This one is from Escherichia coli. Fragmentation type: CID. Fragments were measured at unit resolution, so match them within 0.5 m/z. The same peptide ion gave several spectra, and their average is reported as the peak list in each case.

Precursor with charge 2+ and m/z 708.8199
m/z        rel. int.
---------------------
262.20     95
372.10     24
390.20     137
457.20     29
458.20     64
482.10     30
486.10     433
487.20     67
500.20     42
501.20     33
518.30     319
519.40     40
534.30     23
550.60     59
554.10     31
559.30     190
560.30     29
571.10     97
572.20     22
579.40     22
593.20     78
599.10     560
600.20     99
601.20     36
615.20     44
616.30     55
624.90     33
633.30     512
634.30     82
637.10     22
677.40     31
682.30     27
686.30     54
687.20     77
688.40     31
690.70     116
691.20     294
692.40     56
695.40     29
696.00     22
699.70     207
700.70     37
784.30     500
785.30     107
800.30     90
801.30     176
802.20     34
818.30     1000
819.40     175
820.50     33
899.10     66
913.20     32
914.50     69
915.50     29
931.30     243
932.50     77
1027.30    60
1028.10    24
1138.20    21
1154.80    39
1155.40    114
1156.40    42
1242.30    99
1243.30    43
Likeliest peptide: Q(pyro)GMWLNADQQSR (confidence 99%)
PTMs: cyclisation to pyroglutamate on Q1 | Elemental formula: C59H89N19O20S | Monoisotopic mass: 1415.6252 Da | Matched intensity: 80% | Bond coverage: 9 of 11 | Source protein: Aerobic glycerol-3-phosphate dehydrogenase (glpD, P13035) | Position in protein: 473-484 | Protein's organism: Escherichia coli
What each peak is:
- 262.20: y2
- 372.10: y3-H2O
- 390.20: y3
- 458.20: a4
- 486.10: b4
- 487.20: b4 13C
- 500.20: y4-H2O
- 518.30: y4
- 519.40: y4 13C
- 559.30: y9 2+
- 571.10: a5
- 599.10: b5
- 600.20: b5 13C
- 615.20: y5-H2O
- 624.90: y10 2+
- 633.30: y5
- 634.30: y5 13C
- 686.30: y6-H2O
- 687.20: y6-NH3
- 699.70: precursor-H2O 2+
- 784.30: b7
- 785.30: b7 13C
- 800.30: y7-H2O
- 801.30: y7-NH3
- 802.20: y7-NH3 13C
- 818.30: y7
- 819.40: y7 13C
- 931.30: y8
- 1027.30: b9
- 1155.40: b10
- 1156.40: b10 13C
- 1242.30: b11
- 1243.30: b11 13C